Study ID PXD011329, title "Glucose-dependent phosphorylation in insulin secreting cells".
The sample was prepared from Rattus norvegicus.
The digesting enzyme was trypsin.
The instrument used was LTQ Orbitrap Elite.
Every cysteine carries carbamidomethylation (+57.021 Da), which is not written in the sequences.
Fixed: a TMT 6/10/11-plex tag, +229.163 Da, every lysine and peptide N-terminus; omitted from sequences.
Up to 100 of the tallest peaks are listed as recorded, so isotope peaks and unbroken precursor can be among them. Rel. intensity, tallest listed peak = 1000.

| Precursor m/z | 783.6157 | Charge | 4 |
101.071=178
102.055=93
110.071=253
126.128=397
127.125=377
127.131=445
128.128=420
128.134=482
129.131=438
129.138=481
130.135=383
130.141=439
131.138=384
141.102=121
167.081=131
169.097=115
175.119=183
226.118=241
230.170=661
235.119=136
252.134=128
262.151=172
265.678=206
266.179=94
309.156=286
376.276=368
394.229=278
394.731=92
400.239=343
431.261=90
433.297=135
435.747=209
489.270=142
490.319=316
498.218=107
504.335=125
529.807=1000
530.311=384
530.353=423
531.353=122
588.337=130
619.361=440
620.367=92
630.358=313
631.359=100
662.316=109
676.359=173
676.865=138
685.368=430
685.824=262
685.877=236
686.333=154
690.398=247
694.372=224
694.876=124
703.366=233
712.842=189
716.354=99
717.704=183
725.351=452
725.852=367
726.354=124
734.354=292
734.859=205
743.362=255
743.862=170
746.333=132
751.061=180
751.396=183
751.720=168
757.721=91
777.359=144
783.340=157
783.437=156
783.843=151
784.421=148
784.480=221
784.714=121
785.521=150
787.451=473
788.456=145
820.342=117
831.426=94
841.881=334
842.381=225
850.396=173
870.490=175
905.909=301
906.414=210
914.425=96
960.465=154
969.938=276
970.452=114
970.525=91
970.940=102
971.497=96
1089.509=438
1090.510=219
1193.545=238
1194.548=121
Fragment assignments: 376.276 y1, 490.319 y2, 619.361 y3, 690.398 y4, 787.451 y5, 394.229 y5²⁺, 725.351 y10²⁺, 489.270 b2, 588.337 b3, 703.366 b4, 831.426 b5, 960.465 b6, 1089.509 b7, 662.316 b9²⁺, 712.842 b10²⁺, 777.359 b11²⁺, 841.881 b12²⁺, 905.909 b13²⁺, 969.938 b14²⁺, 870.490 y6-H3PO4, 435.747 y6-H3PO4²⁺, 676.359 y10-H3PO4²⁺, 101.071 imm(Q), 102.055 imm(E), 110.071 imm(H), 230.170 cleaved tag, 126.128 reporter ion, 127.125 reporter ion, 127.131 reporter ion, 128.128 reporter ion, 128.134 reporter ion, 129.131 reporter ion, 129.138 reporter ion, 130.135 reporter ion, 130.141 reporter ion, 131.138 reporter ion, 394.731 y5²⁺ isotope, 620.367 y3 isotope, 676.865 y10-H3PO4²⁺ isotope, 725.852 y10²⁺ isotope, 726.354 y10²⁺ 2nd isotope, 788.456 y5 isotope, 842.381 b12²⁺ isotope, 906.414 b13²⁺ isotope, 1090.510 b7 isotope
Top candidate: MQVDQEEPHTEEQQPQT(+79.97)PAENK (0.99)
Modifications: phosphorylation on T17
Formula: C122[13C]8H206N33[15N]2O50PS
Calculated mass: 3130.4320 Da
Mass error: +0.5 ppm
Share of listed intensity explained: 55%
Bond coverage: 17 of 21
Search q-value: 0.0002
Species: Rattus norvegicus
Observed mass: 3130.434 Da
Order not shown by the fragments: M1-Q2, P8-H9, P15-T17